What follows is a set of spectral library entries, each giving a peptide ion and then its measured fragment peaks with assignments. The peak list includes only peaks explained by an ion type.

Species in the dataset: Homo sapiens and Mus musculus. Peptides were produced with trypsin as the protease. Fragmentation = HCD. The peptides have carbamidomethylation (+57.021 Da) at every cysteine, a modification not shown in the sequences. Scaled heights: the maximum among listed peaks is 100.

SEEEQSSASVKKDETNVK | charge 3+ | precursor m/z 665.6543
129.102;19 y1-18
147.113;15 y1
189.087;95 a2
213.086;9 internal-ET-18
217.081;99 b2
231.098;11 internal-ET
241.081;16 internal-EE-18
259.092;15 internal-EE
346.126;21 b3
590.317;10 y5
609.837;13 y11^2+
653.354;24 y12^2+
696.867;49 y13^2+
705.334;9 y6
751.894;10 y14-18^2+
752.391;36 y14-17^2+
760.901;58 y14^2+
816.415;9 y7-17
816.906;18 y15-17^2+
825.416;52 y15^2+
880.934;37 y16-18^2+
889.940;100 y16^2+
961.538;12 y8
1060.598;9 y9
Confidence: almost certain, 99%

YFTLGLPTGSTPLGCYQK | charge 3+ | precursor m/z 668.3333
120.081;48 F immonium
129.102;25 y1-18
130.086;7 y1-17
136.076;60 Y immonium
147.113;16 y1
171.113;19 internal-LG
181.097;7 internal-PT-18
187.143;9 internal-TL-28
199.109;15 internal-PT
215.140;13 internal-TL
238.119;15 internal-PTG-18
256.129;9 internal-PTG
272.161;16 internal-TLG
283.144;50 a2
311.139;22 b2
394.176;12 b3-18
412.185;19 b3
433.216;31 y7^2+
438.233;8 y3
598.270;7 y4
645.814;7 y12-18^2+
654.823;14 y12^2+
655.287;41 y5
677.362;17 b6-18
695.378;16 b6
768.369;19 y6
865.422;100 y7
1110.536;12 y10
Confidence: almost certain, 99%